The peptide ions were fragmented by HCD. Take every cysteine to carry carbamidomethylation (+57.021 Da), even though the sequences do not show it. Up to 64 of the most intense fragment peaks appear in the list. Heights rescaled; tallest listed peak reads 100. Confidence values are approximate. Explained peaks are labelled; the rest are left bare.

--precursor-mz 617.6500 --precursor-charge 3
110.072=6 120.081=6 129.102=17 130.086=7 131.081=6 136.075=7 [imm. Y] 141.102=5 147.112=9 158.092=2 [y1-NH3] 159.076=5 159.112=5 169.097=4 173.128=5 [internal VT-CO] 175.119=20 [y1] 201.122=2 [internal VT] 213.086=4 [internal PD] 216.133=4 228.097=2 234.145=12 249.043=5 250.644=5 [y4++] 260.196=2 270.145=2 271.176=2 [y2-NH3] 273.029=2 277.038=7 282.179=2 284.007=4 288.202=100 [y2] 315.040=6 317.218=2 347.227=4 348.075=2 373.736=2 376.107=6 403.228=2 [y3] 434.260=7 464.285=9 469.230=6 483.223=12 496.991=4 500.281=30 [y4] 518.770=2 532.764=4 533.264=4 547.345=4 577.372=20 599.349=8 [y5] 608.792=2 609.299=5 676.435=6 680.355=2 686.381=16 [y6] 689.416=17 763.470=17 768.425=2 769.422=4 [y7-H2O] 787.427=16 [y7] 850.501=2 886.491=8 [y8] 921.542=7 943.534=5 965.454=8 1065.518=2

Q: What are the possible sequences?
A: DGQYKRCGVTSVPDIR [high, 90%]